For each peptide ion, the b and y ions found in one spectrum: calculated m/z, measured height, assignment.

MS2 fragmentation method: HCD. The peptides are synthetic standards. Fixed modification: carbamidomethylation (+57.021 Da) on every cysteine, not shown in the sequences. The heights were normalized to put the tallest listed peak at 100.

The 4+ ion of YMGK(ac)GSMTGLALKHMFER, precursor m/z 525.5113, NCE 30
175.119 10 y1
261.623 2 b4++
295.111 13 b2
304.162 3 y2
333.649 3 b6++
344.520 3 y8+++
360.168 12 y5++
382.215 2 y9+++
401.222 12 y10+++
424.216 9 y6++
434.904 14 y11+++
451.230 9 y3
480.758 15 y7++
516.276 50 y8++
522.238 4 b4
572.818 22 y9++
579.260 2 b5
582.270 15 y4
583.304 15 y15+++
601.329 100 y10++
602.311 21 y16+++
645.992 3 y17+++
651.853 97 y11++
666.292 21 b6
717.373 21 y12++
719.329 47 y5
760.889 11 y13++
789.400 74 y14++
797.332 7 b7
847.424 19 y6
960.508 5 y7
1031.546 8 y8

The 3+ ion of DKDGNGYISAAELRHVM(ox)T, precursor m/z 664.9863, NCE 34
120.066 20 y1
244.129 55 b2
267.101 50 y2
359.156 47 b3
366.169 12 y3
375.656 6 b7++
386.710 11 y6++
416.178 14 b4
451.232 5 y7++
475.714 12 b9++
486.750 8 y8++
503.228 17 y4
522.269 12 y9++
530.221 12 b5
565.785 23 y10++
587.242 24 b6
622.327 14 y11++
659.329 45 y5
745.865 21 b14++
750.305 52 b7
772.413 42 y6
814.395 33 b15++
817.901 21 y15++
863.389 12 b8
863.929 11 b16++
875.415 29 y16++
901.456 50 y7
950.421 12 b9
972.493 48 y8
1021.458 8 b10
1043.530 38 y9
1130.562 100 y10
1243.646 29 y11

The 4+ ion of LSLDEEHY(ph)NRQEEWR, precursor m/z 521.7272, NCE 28
175.119 3 y1
201.123 17 b2
361.198 10 y2
466.530 2 y9+++
490.241 4 y3
509.247 2 y7++
552.558 7 y11+++
590.900 27 y12+++
591.229 24 b9++
619.283 2 y4
628.595 55 y13+++
630.761 11 y8++
657.606 100 y14+++
699.291 14 y9++
747.342 1 y5
763.812 5 y10++
828.334 8 y11++
885.847 30 y12++

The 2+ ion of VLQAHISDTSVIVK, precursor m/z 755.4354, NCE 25
147.113 40 y1
213.160 59 b2
246.181 59 y2
341.218 44 b3
359.265 35 y3
412.255 40 b4
458.334 5 y4
526.772 12 b10++
545.366 4 y5
549.314 63 b5
549.811 39 y10++
576.306 22 b11++
585.330 36 y11++
632.848 28 b12++
646.413 41 y6
649.359 100 y12++
662.398 68 b6
682.383 11 b13++
705.901 46 y13++
749.430 11 b7
761.440 13 y7
848.472 98 y8
864.457 26 b8
961.556 74 y9
965.505 7 b9
1052.537 17 b10
1098.615 74 y10
1151.605 54 b11
1169.652 46 y11
1264.690 58 b12
1297.711 10 y12
1363.758 21 b13

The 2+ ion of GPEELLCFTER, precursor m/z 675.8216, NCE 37
155.081 64 b2
175.119 37 y1
284.124 41 b3
304.162 8 y2
405.209 12 y3
413.167 16 b4
526.251 6 b5
534.263 2 y8++
552.278 25 y4
639.335 1 b6
647.311 2 y10++
712.308 82 y5
825.392 100 y6
938.476 67 y7
1067.519 51 y8
1196.562 33 y9

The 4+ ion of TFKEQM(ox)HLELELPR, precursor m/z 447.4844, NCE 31
136.589 8 y2++
175.119 36 y1
249.123 10 b2
272.172 100 y2
385.256 37 y3
459.711 11 b7++
513.605 1 y12+++
514.298 25 y4
516.253 8 b8++
562.628 5 y13+++
580.774 40 b9++
627.382 9 y5
637.316 14 b10++
701.837 8 b11++
756.425 10 y6
918.414 5 b7

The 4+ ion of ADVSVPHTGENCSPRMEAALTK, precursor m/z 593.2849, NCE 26
147.113 3 y1
187.071 15 b2
248.160 2 y2
286.140 4 b3
373.172 1 b4
601.282 8 y16+++
633.633 100 y17+++
666.656 17 y18+++
689.334 2 y12++
695.667 59 y19+++
728.689 61 y20+++
767.032 24 y21+++
782.366 5 y14++
832.890 13 y15++
901.420 3 y16++
949.946 20 y17++

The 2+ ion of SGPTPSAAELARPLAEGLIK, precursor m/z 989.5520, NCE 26
147.113 10 y1
242.114 8 b3
260.197 24 y2
343.161 22 b4
373.281 3 y3
430.302 24 y4
527.246 2 b6
559.345 7 y5
598.283 6 b7
630.382 5 y6
669.320 4 b8
710.383 4 b15++
774.904 7 b16++
798.363 5 b9
803.415 17 b17++
818.475 100 y16++
840.519 20 y8
859.957 46 b18++
911.447 3 b10
916.499 31 b19++
917.525 39 y18++
946.036 10 y19++
996.620 11 y9
1067.657 9 y10
1138.585 20 b12
1180.741 11 y11
1309.784 13 y12
1348.722 6 b14
1380.821 13 y13
1419.759 6 b15
1451.858 6 y14
1538.890 7 y15
1548.802 15 b16
1635.943 35 y16
1718.907 9 b18
1736.990 2 y17
1831.991 6 b19